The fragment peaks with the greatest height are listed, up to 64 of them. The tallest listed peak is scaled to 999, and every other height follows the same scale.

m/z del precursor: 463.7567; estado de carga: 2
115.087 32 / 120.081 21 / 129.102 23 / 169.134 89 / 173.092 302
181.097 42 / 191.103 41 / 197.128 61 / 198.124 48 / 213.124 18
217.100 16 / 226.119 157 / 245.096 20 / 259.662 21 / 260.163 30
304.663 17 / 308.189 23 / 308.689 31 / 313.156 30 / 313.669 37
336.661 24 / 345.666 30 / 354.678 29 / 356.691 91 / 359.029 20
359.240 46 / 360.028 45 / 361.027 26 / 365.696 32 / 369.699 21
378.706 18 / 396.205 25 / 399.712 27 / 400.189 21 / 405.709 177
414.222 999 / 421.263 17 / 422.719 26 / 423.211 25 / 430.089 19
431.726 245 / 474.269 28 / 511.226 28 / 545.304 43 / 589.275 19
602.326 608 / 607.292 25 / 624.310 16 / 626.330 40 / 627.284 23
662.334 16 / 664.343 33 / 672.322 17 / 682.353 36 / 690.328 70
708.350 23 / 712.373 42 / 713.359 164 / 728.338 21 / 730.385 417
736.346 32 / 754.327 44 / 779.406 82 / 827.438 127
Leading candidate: VPQGADRIA, 99%
Modified residues: none; Calculated monoisotopic mass: 925.4981 Da; Precursor mass error: +0.8 ppm; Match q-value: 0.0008; Protein: Putative hydroxypyruvate isomerase (HYI, Q5T013); Protein's organism: Homo sapiens; Observed mass: 925.499 Da; Residues the ladder does not order: R7-A9
Matched peaks: {"a_2": 169.134, "b_2": 197.128, "int(PQ-28)": 198.124, "int(PQ)": 226.119, "y_7-18^2+": 356.691, "y_3": 359.240, "y_7^2+": 365.696, "y_8-17^2+": 405.709, "y_8^2+": 414.222, "y_4": 474.269, "y_5": 545.304, "y_6": 602.326, "y_7-18": 712.373, "y_7-17": 713.359, "y_7": 730.385, "y_8": 827.438}

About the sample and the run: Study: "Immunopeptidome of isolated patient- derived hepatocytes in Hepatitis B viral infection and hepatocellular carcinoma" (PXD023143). Sample: Homo sapiens. Conditions of this sample: extract: HLA-I bound peptides (immunoprecipitation). The peptides were measured without protease digestion. Tandem mass spectra were obtained on Orbitrap Fusion Lumos by means of HCD fragmentation.